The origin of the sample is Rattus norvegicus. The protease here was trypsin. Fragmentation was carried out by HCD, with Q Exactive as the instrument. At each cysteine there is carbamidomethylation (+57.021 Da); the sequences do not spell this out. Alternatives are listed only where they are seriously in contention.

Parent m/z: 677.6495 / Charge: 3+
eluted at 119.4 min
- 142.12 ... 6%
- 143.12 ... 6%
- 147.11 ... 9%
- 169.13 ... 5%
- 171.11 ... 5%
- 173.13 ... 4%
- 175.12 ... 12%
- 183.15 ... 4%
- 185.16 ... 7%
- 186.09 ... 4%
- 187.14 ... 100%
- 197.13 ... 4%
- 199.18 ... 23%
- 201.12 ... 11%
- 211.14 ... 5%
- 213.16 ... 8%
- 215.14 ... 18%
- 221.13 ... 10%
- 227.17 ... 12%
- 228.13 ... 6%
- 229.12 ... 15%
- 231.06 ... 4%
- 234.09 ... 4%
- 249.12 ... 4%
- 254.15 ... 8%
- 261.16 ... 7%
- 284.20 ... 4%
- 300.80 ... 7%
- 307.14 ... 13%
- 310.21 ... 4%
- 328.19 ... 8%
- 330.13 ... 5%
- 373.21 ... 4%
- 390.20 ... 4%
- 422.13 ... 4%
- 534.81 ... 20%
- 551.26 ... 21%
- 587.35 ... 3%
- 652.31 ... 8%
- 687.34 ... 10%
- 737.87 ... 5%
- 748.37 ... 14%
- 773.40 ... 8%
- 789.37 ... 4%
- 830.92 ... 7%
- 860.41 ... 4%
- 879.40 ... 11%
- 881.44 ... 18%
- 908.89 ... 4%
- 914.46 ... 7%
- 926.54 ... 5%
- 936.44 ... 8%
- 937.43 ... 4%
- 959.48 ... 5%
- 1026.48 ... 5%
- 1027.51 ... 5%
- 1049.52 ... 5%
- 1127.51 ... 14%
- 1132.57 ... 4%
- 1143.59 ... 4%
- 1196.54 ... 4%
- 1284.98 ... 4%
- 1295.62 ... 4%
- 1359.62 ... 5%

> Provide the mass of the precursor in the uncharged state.
Neutral mass = 3 × (m/z − 1.00728) = 2029.927 Da.

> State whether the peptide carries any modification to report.
Yes, it bears oxidation on M8.

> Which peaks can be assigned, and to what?
ion	m/z
y(1) +K	147.11
y(2) +C	307.14
y(4) +PF	551.26
y(5) +T	652.31
y(6) +H	789.37
y(7) +F	936.44
y(8) +I	1049.52
y(10) +YM[Oxidation]	1359.62
b(2) +TL	215.14
y(10)-CH4SO	1295.62
b(2)-H2O	197.13
a(2)	187.14
int DDV	330.13

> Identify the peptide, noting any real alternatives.
TLDDVQYM[Oxidation]IFHTPFCK, probability 99%